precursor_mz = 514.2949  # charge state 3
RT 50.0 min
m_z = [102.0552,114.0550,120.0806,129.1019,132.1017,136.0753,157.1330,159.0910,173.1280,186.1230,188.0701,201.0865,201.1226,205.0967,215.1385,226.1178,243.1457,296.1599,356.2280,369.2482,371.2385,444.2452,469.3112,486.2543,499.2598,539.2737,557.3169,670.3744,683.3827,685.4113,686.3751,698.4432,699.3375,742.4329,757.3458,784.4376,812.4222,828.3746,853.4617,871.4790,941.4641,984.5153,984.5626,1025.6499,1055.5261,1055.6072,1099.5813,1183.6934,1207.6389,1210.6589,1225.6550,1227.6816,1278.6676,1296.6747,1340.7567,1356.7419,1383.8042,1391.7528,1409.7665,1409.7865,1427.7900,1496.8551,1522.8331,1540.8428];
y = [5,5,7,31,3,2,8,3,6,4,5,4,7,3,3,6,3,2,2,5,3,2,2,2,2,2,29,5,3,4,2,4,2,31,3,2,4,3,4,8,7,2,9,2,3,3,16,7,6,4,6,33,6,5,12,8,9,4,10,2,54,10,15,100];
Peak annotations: Imm-E (102.06); y1 (132.10); a2 (157.13); y6-H2O 2+ (356.23); y4-H2O (469.31); internal IRND (499.26); b6 (683.38); b7 (812.42); b8 (941.46); y10-H2O (1225.66); b11-H2O (1278.67); b11 (1296.67); y11 (1356.74); b12-H2O (1391.75); b12 (1409.77); y12 (1427.79)
Ranking:
- LAIRNDEELNKLL (prob. 99%)
Molecular formula: C67H117N19O22
Monoisotopic mass: 1539.8621 Da
Cleavages seen: 7 of 12
Measured neutral mass: 1539.863 Da

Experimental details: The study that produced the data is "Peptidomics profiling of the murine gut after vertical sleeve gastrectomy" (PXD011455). The sample under study is from Mus musculus. Sample preparation did not include digestion with a protease. Acquired on Q Exactive.